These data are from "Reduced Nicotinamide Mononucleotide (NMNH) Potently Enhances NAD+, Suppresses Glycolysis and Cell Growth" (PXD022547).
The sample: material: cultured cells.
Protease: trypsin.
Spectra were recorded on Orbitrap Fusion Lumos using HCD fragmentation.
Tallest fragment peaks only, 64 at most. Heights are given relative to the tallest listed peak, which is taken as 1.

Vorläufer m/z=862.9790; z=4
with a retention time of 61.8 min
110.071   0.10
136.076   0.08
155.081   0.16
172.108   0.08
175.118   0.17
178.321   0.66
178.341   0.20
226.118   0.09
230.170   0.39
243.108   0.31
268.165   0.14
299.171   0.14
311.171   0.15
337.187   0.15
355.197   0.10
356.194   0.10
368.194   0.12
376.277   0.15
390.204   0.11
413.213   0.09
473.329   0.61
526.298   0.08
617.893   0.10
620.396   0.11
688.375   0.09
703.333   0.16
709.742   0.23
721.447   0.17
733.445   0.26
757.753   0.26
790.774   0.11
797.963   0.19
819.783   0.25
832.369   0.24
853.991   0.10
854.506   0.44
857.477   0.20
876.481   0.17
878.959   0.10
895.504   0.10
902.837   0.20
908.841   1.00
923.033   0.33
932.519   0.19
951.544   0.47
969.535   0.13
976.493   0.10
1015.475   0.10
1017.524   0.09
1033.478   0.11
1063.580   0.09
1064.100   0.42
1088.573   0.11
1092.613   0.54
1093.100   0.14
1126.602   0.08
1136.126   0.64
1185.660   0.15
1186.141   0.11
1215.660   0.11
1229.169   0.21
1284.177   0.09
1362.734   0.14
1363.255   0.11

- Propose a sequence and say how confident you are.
  #1 GGQIGLQAPGLSVSGPQGHLESGSGK[TMT6plex]VTFPK[TMT6plex], probability 99%

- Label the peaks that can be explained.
  110.071,H immonium
155.081,PG internal
226.118,PQ internal
230.170,cleaved tag
243.108,b3
268.165,PGL internal
299.171,GQI internal
355.197,PGLS internal
356.194,b4
376.277,y1
413.213,b5
473.329,y2
526.298,b6
617.893,y7++
620.396,y3
709.742,y16+++
721.447,y4
733.445,y10++
757.753,y18+++
790.774,y19+++
797.963,y11++
819.783,y20+++
854.506,y12++
857.477,y21+++
876.481,y22+++
908.841,y23+++
923.033,y13++
932.519,y24+++
951.544,y14++
1064.100,y16++
1092.613,y17++
1136.126,y18++
1185.660,y19++
1229.169,y20++

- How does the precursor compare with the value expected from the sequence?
  m/z calculated: 862.9793. Resulting error: -0.3 ppm.

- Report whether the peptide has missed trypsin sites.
  1; cleavage was missed after K26.